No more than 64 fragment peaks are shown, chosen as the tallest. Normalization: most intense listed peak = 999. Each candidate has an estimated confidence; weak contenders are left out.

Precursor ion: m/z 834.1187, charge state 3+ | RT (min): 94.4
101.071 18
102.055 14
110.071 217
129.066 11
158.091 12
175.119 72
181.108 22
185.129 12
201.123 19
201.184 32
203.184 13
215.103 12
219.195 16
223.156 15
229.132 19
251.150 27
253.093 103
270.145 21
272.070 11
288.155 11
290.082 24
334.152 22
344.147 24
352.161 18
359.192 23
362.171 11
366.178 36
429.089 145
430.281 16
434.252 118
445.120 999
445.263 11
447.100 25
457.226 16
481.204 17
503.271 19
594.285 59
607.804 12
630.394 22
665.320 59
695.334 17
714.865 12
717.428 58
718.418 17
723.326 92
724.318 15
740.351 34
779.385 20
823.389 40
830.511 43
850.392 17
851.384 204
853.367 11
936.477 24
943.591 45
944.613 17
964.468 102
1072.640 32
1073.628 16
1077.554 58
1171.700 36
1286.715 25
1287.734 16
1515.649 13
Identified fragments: 175.119 -> y1 +R, 430.281 -> y4 +ALA, 630.394 -> y6 +SL, 717.428 -> y7 +S, 830.511 -> y8 +L, 943.591 -> y9 +L, 1072.640 -> y10 +E, 1171.700 -> y11 +V, 1286.715 -> y12 +D, 434.252 -> b1 +(+304.21)-E, 594.285 -> b2 +C(+57.02), 723.326 -> b3 +E, 851.384 -> b4 +Q, 964.468 -> b5 +I, 1077.554 -> b6 +L, 607.804 -> b7++ +H, 665.320 -> b8++ +D, 714.865 -> b9++ +V, 779.385 -> b10++ +E, 158.091 -> y1-NH3, 229.132 -> y2-NH3, 695.334 -> a3, 823.389 -> a4, 936.477 -> a5, 185.129 -> internal LA, 201.123 -> internal LS, 215.103 -> internal DV, 223.156 -> internal LH-CO, 251.150 -> internal LH, 253.093 -> internal HD, 270.145 -> internal LSS-H2O, 272.070 -> internal C(+57.02)E-H2O, 288.155 -> internal LSS, 290.082 -> internal C(+57.02)E, 344.147 -> internal DVE, 352.161 -> internal HDV, 359.192 -> internal SSLA, 366.178 -> internal LHD, 457.226 -> internal DVEL, 481.204 -> internal HDVE, 101.071 -> Imm-Q, 102.055 -> Imm-E, 110.071 -> Imm-H, 724.318 -> b3 iso1, 1073.628 -> y10 iso1, 1287.734 -> y12 iso1
ID: (+304.21)-EC(+57.02)EQILHDVELLSSLALAR
Conf.: 99%
Next best: none found
Modified residues: an iTRAQ 8-plex tag on the N-terminus and carbamidomethylation on C2 | Molecular formula: C101[13C]7H182N29[15N]O35S | Calculated mass: 2499.3310 Da | Bond coverage: 15 of 18 | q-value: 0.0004 | Protein match: Alpha-mannosidase 2C1 (Man2c1, P21139) | Position in protein: 534-552 | Order not shown by the fragments: S14-L15, A16-A18

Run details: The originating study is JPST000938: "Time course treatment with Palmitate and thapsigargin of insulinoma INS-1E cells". The sample was taken from Rattus rattus. The sample: material: INS-1E insulinoma cells; strain: INS-1E. The proteins were cleaved with trypsin. Setup: LTQ Orbitrap Velos, HCD.